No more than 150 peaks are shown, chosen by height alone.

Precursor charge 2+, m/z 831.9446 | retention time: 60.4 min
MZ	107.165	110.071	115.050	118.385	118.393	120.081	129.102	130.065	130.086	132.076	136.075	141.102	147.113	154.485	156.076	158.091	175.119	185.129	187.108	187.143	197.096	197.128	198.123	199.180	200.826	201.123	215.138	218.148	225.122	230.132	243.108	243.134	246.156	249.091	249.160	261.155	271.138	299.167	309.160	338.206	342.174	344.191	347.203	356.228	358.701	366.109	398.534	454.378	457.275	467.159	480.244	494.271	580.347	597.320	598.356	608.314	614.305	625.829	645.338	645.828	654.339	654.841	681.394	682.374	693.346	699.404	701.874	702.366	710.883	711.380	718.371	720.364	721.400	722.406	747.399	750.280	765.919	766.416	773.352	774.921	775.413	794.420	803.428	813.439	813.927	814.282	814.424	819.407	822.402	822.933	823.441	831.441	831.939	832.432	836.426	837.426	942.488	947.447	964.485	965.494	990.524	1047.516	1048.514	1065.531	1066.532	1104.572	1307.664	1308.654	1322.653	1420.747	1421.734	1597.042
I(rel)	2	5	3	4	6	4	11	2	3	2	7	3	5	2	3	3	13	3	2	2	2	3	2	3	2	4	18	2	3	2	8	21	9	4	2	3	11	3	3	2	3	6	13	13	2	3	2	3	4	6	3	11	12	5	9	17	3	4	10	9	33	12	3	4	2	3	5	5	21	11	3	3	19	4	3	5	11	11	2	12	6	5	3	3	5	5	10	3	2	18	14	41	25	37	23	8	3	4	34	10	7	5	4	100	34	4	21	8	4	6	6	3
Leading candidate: ELLK[+114.0429]TQDLNFTAR
Estimated confidence: confident, 99%
Formula: C72H119N21O24 | Calculated monoisotopic mass: 1661.8737 Da | Mass error: +0.6 ppm | Intensity explained: 63% | Cleavages seen: 11 of 12 | Observed mass: 1661.875 Da | Order not fixed by the main ion series: E1-L2
Interpreted peaks:
m/z 120.081: immonium F
m/z 158.091: y1-NH3
m/z 175.119: y1
m/z 215.138: a2
m/z 225.122: b2-H2O
m/z 243.134: b2
m/z 246.156: y2
m/z 338.206: b3-H2O
m/z 344.191: internal K[+114.0429]T
m/z 347.203: y3
m/z 356.228: internal LK[+114.0429]
m/z 457.275: internal LK[+114.0429]T
m/z 494.271: y4
m/z 580.347: b4-H2O
m/z 598.356: b4
m/z 608.314: y5
m/z 645.338: y10-H2O^2+
m/z 645.828: y10-NH3^2+
m/z 654.339: y10^2+
m/z 654.841: y10^2+ 13C
m/z 681.394: b5-H2O
m/z 682.374: b5-NH3
m/z 699.404: b5
m/z 701.874: y11-H2O^2+
m/z 702.366: y11-NH3^2+
m/z 710.883: y11^2+
m/z 711.380: y11^2+ 13C
m/z 721.400: y6
m/z 722.406: y6 13C
m/z 819.407: y7-NH3
m/z 822.933: precursor-H2O^2+
m/z 823.441: precursor-H2O^2+ 13C
m/z 831.939: precursor^2+
m/z 836.426: y7
m/z 837.426: y7 13C
m/z 942.488: b7
m/z 964.485: y8
m/z 965.494: y8 13C
m/z 1047.516: y9-H2O
m/z 1048.514: y9-H2O 13C
m/z 1065.531: y9
m/z 1066.532: y9 13C
m/z 1307.664: y10
m/z 1420.747: y11

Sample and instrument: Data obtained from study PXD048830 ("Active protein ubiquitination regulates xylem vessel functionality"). Species of origin: Arabidopsis thaliana. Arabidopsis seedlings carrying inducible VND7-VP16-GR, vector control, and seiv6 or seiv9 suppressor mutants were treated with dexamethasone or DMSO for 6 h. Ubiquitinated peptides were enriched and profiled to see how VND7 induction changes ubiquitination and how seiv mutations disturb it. Sample conditions: material: seedling; treatment: dexamethasone (DEX); dose: 10 uM; time: 6 h; medium: Murashige and Skoog medium; extract: ubiquitin remnant (K-ε-GG) peptide immunoprecipitation. The peptides result from digestion with trypsin. The peptide ions were fragmented by HCD; the mass spectrometer was Q Exactive Plus.